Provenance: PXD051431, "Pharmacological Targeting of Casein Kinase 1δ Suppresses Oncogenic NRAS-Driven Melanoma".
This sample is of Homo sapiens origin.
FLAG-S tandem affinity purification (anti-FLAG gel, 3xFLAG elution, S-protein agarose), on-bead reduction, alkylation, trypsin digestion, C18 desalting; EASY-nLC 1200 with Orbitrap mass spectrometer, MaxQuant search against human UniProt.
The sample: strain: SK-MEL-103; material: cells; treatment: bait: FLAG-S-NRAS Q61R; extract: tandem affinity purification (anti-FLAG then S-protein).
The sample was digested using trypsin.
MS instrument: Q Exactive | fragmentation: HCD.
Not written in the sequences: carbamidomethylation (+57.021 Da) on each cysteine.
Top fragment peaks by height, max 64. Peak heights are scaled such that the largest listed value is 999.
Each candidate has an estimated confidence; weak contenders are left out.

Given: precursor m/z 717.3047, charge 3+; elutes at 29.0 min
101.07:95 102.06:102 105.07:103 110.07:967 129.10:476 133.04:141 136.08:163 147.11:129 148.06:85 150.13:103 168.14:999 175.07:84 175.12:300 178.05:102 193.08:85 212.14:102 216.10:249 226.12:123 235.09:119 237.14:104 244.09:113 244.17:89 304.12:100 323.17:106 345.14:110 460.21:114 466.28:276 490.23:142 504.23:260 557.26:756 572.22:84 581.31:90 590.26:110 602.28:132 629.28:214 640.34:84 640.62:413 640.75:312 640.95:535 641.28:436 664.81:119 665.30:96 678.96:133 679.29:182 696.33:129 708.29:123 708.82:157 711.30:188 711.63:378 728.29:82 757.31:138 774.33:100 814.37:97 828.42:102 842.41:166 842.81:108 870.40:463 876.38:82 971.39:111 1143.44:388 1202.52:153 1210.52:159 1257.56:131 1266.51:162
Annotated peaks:
175.12 → y1+ +R
466.28 → y3+ +KY
581.31 → y4+ +D
696.33 → y5+ +D
971.39 → y7+ +CD
1143.44 → y9+ +GD
572.22 → y9++
640.75 → y10++ +H
774.33 → y13++ +PGL
602.28 → y15+++ +RT
640.62 → y16+++ +D
678.96 → y17+++ +D
757.31 → b7+
870.40 → b8+ +L
504.23 → b9++ +H
590.26 → b11++ +GD
842.81 → b15++
842.41 → a8+
711.30 → parent-H2O+++
711.63 → parent-NH3+++
110.07 → Imm-H
133.04 → Imm-C(cam)
136.08 → Imm-Y
640.95 → y16+++ isotope
679.29 → y17+++ isotope
First choice: DDDRTPGLHGDCDDDKYR - 0.99
Mods: only the fixed ones | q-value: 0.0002 | Protein: Zinc finger protein-like 1 (ZFPL1, O95159)